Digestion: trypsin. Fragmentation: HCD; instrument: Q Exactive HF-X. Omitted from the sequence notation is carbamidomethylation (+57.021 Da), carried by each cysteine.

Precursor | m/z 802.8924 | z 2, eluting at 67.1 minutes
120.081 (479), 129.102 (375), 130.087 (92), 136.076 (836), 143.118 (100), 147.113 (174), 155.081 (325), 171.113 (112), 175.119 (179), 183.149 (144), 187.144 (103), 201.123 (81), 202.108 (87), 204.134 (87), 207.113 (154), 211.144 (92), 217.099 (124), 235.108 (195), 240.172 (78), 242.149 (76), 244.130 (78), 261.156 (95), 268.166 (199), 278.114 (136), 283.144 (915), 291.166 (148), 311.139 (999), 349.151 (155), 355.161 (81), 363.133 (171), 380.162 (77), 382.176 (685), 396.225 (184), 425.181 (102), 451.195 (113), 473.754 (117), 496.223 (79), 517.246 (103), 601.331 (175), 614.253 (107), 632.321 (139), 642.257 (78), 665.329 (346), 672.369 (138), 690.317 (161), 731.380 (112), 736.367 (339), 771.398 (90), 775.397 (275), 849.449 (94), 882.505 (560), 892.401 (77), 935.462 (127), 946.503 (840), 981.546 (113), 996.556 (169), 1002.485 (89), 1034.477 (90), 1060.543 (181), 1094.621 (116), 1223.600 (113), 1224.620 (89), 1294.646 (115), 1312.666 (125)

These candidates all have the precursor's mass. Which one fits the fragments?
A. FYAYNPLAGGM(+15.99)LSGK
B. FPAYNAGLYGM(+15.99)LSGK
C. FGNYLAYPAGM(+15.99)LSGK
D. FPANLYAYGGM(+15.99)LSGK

Answer: A (FYAYNPLAGGM(+15.99)LSGK). Compare the matched b and y ions: 13 for A, 3 for B, 3 for C and 4 for D.

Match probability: 99%
Fragment matches:
120.08 → Imm-F
129.10 → y1-H2O
130.09 → y1-NH3
136.08 → Imm-Y
147.11 → y1
183.15 → internal PL-CO
201.12 → internal LS
204.13 → y2
207.11 → internal YA-CO
211.14 → internal PL
235.11 → internal YA
242.15 → internal LAG
278.11 → internal YN
283.14 → a2
291.17 → y3
311.14 → b2
349.15 → internal AYN
382.18 → b3
396.23 → internal NPLA
473.75 → y10^2
601.33 → y7-CH4SO
642.26 → b5-NH3
665.33 → y7
672.37 → y8-CH4SO
736.37 → y8
849.45 → y9
882.51 → y10-CH4SO
946.50 → y10
1060.54 → y11
1223.60 → y12
1294.65 → y13